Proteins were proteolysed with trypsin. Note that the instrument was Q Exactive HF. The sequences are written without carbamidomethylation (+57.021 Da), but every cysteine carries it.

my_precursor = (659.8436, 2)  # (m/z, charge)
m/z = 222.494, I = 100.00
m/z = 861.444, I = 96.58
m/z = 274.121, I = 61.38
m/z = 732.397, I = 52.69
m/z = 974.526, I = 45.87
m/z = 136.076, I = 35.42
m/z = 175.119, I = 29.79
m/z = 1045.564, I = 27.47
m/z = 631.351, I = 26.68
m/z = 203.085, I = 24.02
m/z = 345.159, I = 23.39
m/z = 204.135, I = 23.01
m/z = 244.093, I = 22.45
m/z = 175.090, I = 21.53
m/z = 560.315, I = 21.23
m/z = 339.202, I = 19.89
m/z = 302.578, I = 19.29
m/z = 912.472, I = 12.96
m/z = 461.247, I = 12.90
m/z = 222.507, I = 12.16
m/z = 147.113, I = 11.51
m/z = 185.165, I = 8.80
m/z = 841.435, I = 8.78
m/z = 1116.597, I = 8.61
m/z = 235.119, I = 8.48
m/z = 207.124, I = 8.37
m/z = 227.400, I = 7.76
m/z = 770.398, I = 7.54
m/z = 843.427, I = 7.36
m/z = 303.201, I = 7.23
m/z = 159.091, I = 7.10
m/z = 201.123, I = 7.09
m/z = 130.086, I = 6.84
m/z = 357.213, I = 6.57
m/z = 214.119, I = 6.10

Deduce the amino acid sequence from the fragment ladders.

Precursor record: m/z 659.8436 | charge 2+ | neutral mass 1317.673 Da.

The y series goes from the C-terminus, and its starting value is water plus a proton (19.018):
y1 175.119: +156.101 = R
y(n) 461.247: +286.128 = a gap, not read here
y(n) 560.315: +99.068 = V
y(n) 631.351: +71.036 = A
y(n) 732.397: +101.046 = T
y(n) 861.444: +129.047 = E
y(n) 974.526: +113.082 = L/I
y(n) 1045.564: +71.038 = A
y(n) 1116.597: +71.033 = A
Subtract the last y ion from the whole peptide (MH+): 202.08 = perhaps A + M, or T + T (order unknown)

The b ladder begins at 1.007 (a proton) and is read from the N-terminus:
b2 203.085: +202.078 = perhaps A + M, or D + S, or T + T (order unknown)
b3 274.121: +71.036 = A
b4 345.159: +71.038 = A

Putting the steps together: <gap 202.078>AALETAV<gap 286.128>R. This is not a full sequence. I and L are not distinguished.

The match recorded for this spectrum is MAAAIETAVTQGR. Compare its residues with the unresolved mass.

Gap 202.078 -> MA (202.078)
Gap 286.128 -> TQG (286.128)
Total: 1317.671 Da calculated, 1317.673 Da from the precursor.

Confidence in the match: 99%
Explained peaks:
175.09,a_2+
175.12,y_1+
201.12,internal-VT
203.09,b_2+
214.12,internal-AAA
274.12,b_3+
345.16,b_4+
461.25,y_4+
560.32,y_5+
631.35,y_6+
732.40,y_7+
843.43,y_8-H2O+
861.44,y_8+
974.53,y_9+
1045.56,y_10+
1116.60,y_11+